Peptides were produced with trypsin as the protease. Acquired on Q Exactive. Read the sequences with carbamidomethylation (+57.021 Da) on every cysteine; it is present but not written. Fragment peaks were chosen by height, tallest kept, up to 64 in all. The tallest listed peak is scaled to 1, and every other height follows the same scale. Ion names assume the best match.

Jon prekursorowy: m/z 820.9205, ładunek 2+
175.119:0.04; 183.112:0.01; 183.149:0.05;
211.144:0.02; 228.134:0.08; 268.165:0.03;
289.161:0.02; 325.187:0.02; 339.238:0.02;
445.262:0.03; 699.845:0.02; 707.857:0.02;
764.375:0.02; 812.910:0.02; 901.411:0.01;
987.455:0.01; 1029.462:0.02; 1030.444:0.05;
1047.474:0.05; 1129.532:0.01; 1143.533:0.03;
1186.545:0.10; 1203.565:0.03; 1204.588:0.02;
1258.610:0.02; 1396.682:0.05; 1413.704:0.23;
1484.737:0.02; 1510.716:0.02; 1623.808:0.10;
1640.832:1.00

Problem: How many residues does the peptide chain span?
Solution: A total of 14 residues.

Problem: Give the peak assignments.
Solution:
y(1)	175.119
b(2)	228.134
PIG internal	268.165
b(3)	325.187
y(3)	445.262
y(13)^2	764.375
y(7)-NH3	901.411
y(8)-H2O	1029.462
y(8)-NH3	1030.444
y(8)	1047.474
y(9)-NH3	1129.532
y(10)-NH3	1186.545
y(10)	1203.565
y(12)-NH3	1396.682
y(12)	1413.704
y(13)-NH3	1510.716
precursor	1640.832

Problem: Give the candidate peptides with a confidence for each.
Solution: LNPIGVENTEENRR
Posterior probability: 99%
Competing matches: none